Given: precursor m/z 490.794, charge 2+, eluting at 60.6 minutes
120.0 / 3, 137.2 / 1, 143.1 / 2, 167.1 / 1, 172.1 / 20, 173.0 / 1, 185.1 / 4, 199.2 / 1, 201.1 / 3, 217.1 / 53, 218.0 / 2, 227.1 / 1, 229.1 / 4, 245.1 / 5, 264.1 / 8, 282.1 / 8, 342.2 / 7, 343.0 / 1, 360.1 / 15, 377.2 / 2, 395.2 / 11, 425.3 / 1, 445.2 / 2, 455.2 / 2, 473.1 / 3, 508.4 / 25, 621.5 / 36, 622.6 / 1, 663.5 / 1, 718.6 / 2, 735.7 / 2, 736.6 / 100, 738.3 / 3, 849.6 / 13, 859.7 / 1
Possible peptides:
  MIDLIIPR(+10) | 99%
Modifications: a heavy SILAC label on R8
Monoisotopic mass: 979.5764 Da
Explained intensity: 84%
Source protein: Delta-1-pyrroline-5-carboxylate synthase (ALDH18A1, P54886)
Organism: Homo sapiens
Peak assignments: 736.6: y6, 217.1: a2, 621.5: y5, 508.4: y4, 360.1: b3, 849.6: y7, 395.2: y3, 282.1: y2, 264.1: y2-18, 342.2: b3-18, 245.1: b2, 185.1: y1, 473.1: b4, 377.2: y3-18, 622.6: y5 13C

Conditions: The sample under study is from Homo sapiens. Sample conditions: strain: HEK293 Flp-In T-REx; material: whole cell lysate; medium: SILAC DMEM high glucose with 10% dialyzed FBS; time: 72 h after siRNA transfection; silac mix: TRABD siRNA versus non-targeting siRNA. Protease: trypsin. The instrument in this experiment was Orbitrap Ascend; ions were fragmented by HCD. Expect fragment mass errors of up to 0.5 m/z.